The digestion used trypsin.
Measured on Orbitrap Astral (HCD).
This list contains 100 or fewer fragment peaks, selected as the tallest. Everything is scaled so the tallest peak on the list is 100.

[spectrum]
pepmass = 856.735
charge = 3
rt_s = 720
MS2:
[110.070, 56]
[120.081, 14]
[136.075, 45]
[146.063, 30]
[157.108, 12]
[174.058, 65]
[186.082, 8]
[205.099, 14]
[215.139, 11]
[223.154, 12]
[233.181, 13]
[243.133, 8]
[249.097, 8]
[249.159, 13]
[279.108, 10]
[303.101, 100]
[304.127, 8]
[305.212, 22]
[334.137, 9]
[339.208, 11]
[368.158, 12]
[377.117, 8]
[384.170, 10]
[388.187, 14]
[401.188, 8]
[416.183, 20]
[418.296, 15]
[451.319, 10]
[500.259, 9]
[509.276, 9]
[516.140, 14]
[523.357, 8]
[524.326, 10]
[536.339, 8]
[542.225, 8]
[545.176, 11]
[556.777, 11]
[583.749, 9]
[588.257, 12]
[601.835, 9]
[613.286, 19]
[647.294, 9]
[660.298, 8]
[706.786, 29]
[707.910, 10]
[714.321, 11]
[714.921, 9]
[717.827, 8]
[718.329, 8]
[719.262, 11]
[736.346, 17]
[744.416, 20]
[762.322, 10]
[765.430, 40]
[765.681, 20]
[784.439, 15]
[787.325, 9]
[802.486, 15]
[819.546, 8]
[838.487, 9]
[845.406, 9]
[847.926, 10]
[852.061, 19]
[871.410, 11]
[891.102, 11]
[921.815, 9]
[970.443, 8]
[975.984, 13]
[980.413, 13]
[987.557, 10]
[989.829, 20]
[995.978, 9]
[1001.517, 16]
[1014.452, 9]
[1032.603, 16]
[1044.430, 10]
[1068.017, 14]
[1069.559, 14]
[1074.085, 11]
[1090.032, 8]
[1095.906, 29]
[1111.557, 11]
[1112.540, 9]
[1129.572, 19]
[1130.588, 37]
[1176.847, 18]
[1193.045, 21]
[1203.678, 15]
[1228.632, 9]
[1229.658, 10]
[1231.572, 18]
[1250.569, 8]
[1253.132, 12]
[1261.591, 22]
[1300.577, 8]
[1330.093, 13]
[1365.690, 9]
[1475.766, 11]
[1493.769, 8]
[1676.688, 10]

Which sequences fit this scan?
[Acetyl]-MELYFGEYQHVQQEYGVHLR
Probability: 0.99
Other contenders: none

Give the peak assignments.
[(110.070, "imm H"), (120.081, "imm F"), (136.075, "imm Y"), (146.063, "a1"), (157.108, "y1-H2O"), (174.058, "b1"), (303.101, "b2"), (334.137, "internal-FGE"), (368.158, "internal-YFG"), (388.187, "a3"), (416.183, "b3"), (524.326, "y4"), (556.777, "y9-NH3(2+)"), (744.416, "y6"), (1001.517, "y8"), (1068.017, "y17-H2O(2+)"), (1111.557, "y9-H2O"), (1112.540, "y9-NH3"), (1129.572, "y9"), (1228.632, "y10"), (1365.690, "y11"), (1475.766, "y12-H2O"), (1493.769, "y12")]

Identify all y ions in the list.
y4, y6, y8, y9, y10, y11 and y12.